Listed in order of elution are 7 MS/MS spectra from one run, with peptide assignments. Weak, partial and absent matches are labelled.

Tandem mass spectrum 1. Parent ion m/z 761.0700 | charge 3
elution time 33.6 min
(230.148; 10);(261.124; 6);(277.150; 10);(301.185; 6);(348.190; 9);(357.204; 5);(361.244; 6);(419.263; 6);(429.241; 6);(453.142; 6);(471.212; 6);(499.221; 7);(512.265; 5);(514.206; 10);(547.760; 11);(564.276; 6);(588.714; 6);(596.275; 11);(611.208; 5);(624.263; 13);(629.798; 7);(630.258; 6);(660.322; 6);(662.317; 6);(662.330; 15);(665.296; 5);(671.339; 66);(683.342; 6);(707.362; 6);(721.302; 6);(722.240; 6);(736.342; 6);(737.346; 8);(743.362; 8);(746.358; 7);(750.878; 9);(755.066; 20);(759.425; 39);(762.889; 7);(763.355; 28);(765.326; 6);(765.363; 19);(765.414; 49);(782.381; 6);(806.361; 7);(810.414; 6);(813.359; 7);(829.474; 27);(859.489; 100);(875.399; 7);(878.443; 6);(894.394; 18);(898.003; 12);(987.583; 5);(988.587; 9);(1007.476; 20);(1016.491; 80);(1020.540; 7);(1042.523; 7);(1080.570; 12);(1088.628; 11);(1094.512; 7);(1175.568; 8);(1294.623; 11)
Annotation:
  361.244 y3 +TLK
  859.489 y8
  987.583 y9 +K
  1088.628 y10 +T
  829.474 y16++
  898.003 y17++ +H
  624.263 b5
  894.394 b8 +GNV
  1007.476 b9 +I
  1094.512 b10 +S
  547.760 b10++
  1294.623 b12 +VT
  1175.568 b11-H2O
  755.066 p-H2O+++
Candidates, best first:
1. EIDEHGNVISVTKPSNLSTLK (90%)
Molecular formula: C98H165N27O35; Neutral mass: 2280.188 Da

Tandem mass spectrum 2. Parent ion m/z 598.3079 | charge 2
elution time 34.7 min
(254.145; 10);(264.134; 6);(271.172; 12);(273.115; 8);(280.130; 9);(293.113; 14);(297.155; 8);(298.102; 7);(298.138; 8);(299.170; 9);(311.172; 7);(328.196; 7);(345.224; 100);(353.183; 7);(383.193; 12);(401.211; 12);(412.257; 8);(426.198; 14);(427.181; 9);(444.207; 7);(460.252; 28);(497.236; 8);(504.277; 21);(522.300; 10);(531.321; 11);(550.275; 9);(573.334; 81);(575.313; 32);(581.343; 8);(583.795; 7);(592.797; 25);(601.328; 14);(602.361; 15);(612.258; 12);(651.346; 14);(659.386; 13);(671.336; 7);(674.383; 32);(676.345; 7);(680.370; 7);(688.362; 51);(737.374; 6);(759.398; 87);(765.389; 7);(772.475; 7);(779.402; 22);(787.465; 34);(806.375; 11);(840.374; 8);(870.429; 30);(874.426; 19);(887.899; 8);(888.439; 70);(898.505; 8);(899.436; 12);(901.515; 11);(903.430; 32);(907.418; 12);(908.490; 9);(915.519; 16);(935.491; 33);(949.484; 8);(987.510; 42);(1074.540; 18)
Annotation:
  522.300 y4
  779.402 y6 +EQ
  935.491 y8 +GV
  271.172 y2-NH3
Candidates, best first:
1. YPGVEQYAIR (90%)
Molecular formula: C55H82N14O16; Neutral mass: 1194.601 Da

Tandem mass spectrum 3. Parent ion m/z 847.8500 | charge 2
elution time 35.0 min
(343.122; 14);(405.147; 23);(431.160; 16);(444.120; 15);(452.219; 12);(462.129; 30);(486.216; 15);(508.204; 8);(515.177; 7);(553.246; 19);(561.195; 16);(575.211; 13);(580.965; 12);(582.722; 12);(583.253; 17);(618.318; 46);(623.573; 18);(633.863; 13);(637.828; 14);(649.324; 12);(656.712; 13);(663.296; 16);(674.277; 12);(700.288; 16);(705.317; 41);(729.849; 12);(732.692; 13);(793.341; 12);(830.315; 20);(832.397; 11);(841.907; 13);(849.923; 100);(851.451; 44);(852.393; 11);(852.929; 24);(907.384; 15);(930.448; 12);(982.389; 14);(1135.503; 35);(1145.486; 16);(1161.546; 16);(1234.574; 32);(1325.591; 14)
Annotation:
  793.341 y6
  907.384 y7 +N
  462.129 b4
  561.195 b5 +V
  674.277 b6 +I
  444.120 b4-H2O
Candidates, best first:
1. DGC(+57.02)EVINNEDSEWK (90%)
Molecular formula: C69H103N19O29S; Neutral mass: 1693.685 Da

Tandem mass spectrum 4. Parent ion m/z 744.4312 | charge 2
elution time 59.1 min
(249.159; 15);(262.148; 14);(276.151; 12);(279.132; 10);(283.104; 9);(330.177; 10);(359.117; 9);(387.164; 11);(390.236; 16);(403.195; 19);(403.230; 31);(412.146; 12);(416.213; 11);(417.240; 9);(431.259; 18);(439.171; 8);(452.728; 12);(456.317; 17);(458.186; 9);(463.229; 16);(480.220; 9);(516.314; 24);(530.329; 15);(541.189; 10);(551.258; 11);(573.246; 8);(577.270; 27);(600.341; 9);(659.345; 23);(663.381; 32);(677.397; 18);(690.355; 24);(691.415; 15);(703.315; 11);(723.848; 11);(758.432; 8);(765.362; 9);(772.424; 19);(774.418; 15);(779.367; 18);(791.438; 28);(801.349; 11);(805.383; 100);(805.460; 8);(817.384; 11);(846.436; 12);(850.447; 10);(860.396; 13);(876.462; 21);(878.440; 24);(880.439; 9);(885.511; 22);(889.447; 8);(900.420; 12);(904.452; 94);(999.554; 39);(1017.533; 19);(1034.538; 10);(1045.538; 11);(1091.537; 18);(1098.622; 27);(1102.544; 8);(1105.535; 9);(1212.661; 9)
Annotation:
  417.240 y3 +EIR
  659.345 y5 +NQ
  772.424 y6 +L
  885.511 y7 +L
  999.554 y8 +N
  1098.622 y9 +V
  390.236 b3 +YIL
  249.159 a2
Candidates, best first:
1. YILVNLLNQEIR (99%)
Molecular formula: C68H114N18O19; Neutral mass: 1486.848 Da

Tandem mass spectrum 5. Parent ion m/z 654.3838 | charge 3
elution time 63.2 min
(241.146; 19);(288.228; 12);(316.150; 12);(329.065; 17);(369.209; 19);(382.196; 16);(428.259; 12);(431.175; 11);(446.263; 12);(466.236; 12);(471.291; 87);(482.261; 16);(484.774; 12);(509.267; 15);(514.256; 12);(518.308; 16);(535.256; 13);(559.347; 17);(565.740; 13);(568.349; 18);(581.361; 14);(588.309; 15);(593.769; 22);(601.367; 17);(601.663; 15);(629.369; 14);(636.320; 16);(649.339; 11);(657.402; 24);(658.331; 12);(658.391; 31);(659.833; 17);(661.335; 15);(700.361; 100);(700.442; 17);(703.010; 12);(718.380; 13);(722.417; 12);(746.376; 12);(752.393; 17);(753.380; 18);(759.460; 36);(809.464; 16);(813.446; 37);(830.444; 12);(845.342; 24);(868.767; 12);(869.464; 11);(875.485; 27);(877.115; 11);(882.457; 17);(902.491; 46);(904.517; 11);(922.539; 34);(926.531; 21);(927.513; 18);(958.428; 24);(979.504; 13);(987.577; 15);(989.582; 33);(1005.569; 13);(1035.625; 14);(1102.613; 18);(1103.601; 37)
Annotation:
  471.291 y5
  700.361 y8 +GGD
  813.446 y9 +I
  926.531 y10 +L
  568.349 b7
  722.417 b9 +PG
  809.464 b10 +S
  922.539 b11 +L
  1035.625 b12 +I
  904.517 b11-H2O
Candidates, best first:
1. VLGGGLAPGSLILIGGDPGIGK (90%)
Molecular formula: C89H153N23O26; Neutral mass: 1960.130 Da

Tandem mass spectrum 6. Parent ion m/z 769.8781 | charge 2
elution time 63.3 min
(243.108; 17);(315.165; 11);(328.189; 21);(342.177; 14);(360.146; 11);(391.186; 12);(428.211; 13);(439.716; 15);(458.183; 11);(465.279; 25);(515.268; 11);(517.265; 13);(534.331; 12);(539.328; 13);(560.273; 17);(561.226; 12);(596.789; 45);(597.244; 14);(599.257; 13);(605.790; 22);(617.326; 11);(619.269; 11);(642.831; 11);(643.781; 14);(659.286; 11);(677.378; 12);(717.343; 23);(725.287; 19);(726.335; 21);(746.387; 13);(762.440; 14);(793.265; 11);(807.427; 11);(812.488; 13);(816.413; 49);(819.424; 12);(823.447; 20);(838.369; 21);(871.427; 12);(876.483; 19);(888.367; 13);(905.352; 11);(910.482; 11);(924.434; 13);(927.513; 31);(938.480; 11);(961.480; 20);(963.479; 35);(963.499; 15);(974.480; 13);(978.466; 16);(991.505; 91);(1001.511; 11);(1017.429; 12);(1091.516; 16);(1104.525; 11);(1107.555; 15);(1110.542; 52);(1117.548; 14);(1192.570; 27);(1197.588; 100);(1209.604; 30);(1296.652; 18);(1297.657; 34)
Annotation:
  515.268 y4
  816.413 y7 +PFG
  963.479 y8 +F
  1110.542 y9 +F
  1197.588 y10 +S
  1296.652 y11 +V
  243.108 b2 +NQ
  342.177 b3 +V
  1192.570 b10-H2O
  315.165 internal QVS
Candidates, best first:
1. NQVSFFPFGWGPR (99%)
Molecular formula: C75H99N19O17; Neutral mass: 1537.742 Da

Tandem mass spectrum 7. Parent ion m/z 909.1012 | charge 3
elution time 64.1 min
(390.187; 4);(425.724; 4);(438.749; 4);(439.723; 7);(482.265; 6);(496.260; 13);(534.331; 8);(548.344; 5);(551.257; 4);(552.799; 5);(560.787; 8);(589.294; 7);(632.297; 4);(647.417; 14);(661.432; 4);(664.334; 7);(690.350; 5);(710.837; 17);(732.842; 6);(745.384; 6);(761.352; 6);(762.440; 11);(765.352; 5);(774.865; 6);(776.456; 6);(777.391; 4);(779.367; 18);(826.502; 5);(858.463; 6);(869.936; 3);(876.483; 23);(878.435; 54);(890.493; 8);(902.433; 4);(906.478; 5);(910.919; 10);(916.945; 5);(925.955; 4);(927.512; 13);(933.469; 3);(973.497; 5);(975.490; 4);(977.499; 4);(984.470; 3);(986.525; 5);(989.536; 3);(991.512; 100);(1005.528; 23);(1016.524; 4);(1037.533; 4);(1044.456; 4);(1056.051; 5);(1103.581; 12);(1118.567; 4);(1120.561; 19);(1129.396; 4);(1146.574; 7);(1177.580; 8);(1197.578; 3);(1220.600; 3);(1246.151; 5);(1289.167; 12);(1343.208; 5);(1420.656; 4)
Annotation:
  632.297 y5
  745.384 y6 +L
  858.463 y7 +L
  986.525 y9 +GA
Candidates, best first:
1. SQDYEIGDGTTGVVVM(+15.99)AGALLEQAER (60%)
Neutral mass: 2724.282 Da

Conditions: Sample origin: Arabidopsis thaliana. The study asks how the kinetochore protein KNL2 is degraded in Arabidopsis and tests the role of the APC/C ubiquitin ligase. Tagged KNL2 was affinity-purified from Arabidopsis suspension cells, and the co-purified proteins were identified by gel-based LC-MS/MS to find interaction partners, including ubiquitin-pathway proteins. Peptides were produced with trypsin as the protease. Measured on maXis.